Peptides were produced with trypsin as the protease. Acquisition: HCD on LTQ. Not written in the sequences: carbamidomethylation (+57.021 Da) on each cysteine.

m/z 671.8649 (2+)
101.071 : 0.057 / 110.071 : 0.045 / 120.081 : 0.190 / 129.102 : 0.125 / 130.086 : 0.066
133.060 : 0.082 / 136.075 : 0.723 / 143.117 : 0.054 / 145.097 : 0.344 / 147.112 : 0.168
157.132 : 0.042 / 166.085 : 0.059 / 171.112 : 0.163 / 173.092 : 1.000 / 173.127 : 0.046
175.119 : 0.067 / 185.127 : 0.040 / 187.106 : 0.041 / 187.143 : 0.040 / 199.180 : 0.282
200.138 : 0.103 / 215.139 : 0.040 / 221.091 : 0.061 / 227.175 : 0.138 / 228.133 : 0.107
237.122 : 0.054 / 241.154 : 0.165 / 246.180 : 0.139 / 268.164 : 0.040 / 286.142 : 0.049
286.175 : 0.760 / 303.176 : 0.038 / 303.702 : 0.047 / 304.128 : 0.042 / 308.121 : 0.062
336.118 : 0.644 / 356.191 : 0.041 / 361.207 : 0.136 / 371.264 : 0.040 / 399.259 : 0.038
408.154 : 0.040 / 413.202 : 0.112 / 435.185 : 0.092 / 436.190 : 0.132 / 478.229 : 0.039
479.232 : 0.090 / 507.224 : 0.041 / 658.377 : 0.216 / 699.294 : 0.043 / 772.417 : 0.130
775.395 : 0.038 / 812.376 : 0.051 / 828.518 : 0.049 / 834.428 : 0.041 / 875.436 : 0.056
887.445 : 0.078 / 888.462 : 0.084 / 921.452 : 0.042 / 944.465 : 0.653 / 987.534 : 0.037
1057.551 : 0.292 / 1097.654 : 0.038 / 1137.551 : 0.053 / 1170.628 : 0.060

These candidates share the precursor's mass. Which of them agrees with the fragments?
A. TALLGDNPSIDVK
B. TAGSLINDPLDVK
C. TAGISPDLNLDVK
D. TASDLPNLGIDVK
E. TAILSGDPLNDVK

(A)
Compare the matched b and y ions: 12 for A, 5 for B, 5 for C, 5 for D and 9 for E.

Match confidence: 99%
Fragment assignments:
ion	m/z
y1-H2O	129.102
y1-NH3	130.086
internal LG-CO	143.117
a2	145.097
y1	147.112
internal AL-CO	157.132
internal LG	171.112
b2	173.092
internal AL	185.127
internal LL-CO	199.180
internal LL	227.175
y2	246.180
b3-H2O	268.164
b3	286.175
y3	361.207
a4	371.264
b4	399.259
internal PSID	413.202
y6	658.377
y7	772.417
y8	887.445
y9	944.465
y10	1057.551
y11	1170.628